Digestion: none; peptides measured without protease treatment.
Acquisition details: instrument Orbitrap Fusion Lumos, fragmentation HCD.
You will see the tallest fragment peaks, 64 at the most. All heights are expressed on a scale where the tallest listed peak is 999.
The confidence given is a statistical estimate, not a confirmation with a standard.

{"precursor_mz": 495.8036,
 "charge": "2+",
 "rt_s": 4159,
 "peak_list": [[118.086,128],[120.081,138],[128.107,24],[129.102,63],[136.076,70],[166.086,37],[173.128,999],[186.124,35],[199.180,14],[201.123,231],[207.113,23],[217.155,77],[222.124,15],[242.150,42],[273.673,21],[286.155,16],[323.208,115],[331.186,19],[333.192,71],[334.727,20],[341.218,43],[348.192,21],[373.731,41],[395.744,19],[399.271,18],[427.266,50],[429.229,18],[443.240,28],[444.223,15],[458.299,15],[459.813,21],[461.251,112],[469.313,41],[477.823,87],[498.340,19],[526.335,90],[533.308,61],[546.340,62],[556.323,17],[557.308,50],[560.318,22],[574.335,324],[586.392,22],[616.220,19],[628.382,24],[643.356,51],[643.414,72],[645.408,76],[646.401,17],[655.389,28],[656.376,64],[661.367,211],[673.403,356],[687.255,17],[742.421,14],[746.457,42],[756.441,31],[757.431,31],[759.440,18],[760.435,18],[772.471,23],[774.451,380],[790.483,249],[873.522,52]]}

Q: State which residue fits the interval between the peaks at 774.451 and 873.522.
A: Observed 99.071, residue mass 99.068, matched to valine (V).

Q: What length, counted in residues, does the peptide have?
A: A total of 9 residues.

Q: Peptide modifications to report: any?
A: Nope.

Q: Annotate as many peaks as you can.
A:
y1: 118.086
imm. F: 120.081
a2: 173.128
internal GK: 186.124
b2: 201.123
y2: 217.155
internal QL: 242.150
b6++: 331.186
internal FGK: 333.192
internal QLV: 341.218
b3: 348.192
y7++: 395.744
internal GKQL: 427.266
y4: 458.299
internal FGKQ: 461.251
internal KQLV: 469.313
b5: 533.308
y5: 586.392
b6-H2O: 643.356
y6: 643.414
b6: 661.367
a7: 746.457
b7-H2O: 756.441
b7-NH3: 757.431
b7: 774.451
y7: 790.483
b8: 873.522

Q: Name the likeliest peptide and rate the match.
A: SIFGKQLVV, probability 99%

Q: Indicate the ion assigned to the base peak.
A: m/z 173.128: a2, the first 2 residues (SI), charge 1+, minus CO.

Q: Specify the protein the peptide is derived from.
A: Transmembrane protein 41A (TMEM41A, Q96HV5), residues 124 to 132.

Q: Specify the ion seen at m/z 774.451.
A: The peak at m/z 774.451 comes from b7, that is, the first 7 residues (SIFGKQL), charge 1+.

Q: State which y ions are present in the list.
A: y1, y2, y4, y5, y6 and y7.